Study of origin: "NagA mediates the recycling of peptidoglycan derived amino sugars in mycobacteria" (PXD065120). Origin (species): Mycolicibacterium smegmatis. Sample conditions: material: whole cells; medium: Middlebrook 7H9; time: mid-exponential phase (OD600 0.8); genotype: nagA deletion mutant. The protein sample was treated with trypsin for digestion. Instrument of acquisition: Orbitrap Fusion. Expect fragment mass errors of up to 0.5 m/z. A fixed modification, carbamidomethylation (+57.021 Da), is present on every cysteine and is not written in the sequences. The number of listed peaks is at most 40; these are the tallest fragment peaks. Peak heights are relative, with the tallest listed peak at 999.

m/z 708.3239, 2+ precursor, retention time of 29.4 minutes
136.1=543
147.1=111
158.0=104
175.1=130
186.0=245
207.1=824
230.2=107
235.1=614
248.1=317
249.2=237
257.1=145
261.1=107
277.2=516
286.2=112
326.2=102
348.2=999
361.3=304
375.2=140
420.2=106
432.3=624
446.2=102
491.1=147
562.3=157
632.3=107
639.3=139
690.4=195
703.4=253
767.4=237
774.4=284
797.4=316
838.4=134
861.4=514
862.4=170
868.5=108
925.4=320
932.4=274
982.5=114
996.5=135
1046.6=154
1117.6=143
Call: AYANASAAM(ox)NLM(ox)R (firm)
Modifications: oxidation on M9 and oxidation on M12
Chemical formula: C57H94N18O20S2
Calculated monoisotopic mass: 1414.6333 Da
Error: -0.1 ppm
Bond coverage: 6 of 12
From protein: Phospho-2-dehydro-3-deoxyheptonate aldolase AroG (aroG, A0R033)
Measured neutral mass: 1414.633 Da
Peak labels: 136.1 Imm-Y; 158.0 y1-NH3+; 175.1 y1+; 207.1 a2+; 235.1 b2+; 420.2 b4+; 491.1 b5+; 632.3 b7-NH3+; 703.4 b8-NH3+; 767.4 y6+; 838.4 y7+; 925.4 y8+; 996.5 y9+